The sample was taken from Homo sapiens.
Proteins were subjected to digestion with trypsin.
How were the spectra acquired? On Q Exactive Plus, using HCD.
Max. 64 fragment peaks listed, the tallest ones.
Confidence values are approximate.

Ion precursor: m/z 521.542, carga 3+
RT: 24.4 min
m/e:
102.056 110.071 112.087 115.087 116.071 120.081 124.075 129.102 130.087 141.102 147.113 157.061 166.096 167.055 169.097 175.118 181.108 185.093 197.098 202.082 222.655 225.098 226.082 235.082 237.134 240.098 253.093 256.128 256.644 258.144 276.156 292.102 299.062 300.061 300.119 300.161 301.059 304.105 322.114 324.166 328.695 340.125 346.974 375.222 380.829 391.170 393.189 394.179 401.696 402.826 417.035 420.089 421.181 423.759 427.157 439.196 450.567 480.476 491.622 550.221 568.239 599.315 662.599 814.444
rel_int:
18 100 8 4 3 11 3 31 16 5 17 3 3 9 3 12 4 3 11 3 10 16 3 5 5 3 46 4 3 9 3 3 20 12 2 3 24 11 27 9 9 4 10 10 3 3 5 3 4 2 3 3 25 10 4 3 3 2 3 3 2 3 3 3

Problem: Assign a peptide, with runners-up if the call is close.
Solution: HDSVENS(+79.97)DSHVEK
Est. probability: 98%
Alternative assignments: none found

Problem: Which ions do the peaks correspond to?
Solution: {"imm(E)": 102.056, "imm(H)": 110.071, "y1-H2O": 129.102, "y1-NH3": 130.087, "y1": 147.113, "a2": 225.098, "b2-H2O": 235.082, "int(HV)": 237.134, "b2": 253.093, "y4 2+": 256.644, "y2-H2O": 258.144, "y2": 276.156, "y5 2+": 300.161, "b3-H2O": 322.114, "int(SHV)": 324.166, "b3": 340.125, "y3": 375.222, "b4-H2O": 421.181, "b4": 439.196, "b5-H2O": 550.221, "b5": 568.239, "y5": 599.315}

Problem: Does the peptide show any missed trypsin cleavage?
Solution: There are none.

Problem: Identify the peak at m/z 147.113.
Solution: The annotation at m/z 147.113 is y1, which stands for the last residue (K), charge 1+.